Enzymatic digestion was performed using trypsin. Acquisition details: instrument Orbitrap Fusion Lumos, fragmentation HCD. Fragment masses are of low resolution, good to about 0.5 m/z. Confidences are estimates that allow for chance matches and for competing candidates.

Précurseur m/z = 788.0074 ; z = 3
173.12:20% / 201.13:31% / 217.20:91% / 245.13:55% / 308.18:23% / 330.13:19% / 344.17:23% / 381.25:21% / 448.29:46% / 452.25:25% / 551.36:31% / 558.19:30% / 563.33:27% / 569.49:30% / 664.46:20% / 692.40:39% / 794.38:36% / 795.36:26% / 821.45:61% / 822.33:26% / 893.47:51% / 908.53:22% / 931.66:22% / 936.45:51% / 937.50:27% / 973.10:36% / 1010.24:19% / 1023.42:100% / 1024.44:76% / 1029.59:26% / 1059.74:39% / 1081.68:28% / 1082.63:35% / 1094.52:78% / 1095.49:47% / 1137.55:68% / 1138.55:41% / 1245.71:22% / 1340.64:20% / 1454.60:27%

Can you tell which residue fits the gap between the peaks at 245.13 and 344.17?
The interval measures 99.04 and matches valine (V), residue mass 99.07.

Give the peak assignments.
y8 1023.42, a2 217.20, y9 1094.52, y8 13C 1024.44, b11 1137.55, y6 821.45, b2 245.13, y7 936.45, y9 13C 1095.49, y3 448.29, b11 13C 1138.55, y5 692.40, y19^2 1059.74, b11^2 569.49, y4 563.33, y12 1454.60, y7 13C 937.50, y6 13C 822.33, b3 344.17, b9 908.53, y11 1340.64, y18^2 1010.24

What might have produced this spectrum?
MLVAGDHAINDMASDEEDSWR
How sure: 0.99

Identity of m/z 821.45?
mz=821.45; ion=y6; description=the last 6 residues (EEDSWR), charge 1+

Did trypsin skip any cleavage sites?
Zero missed sites.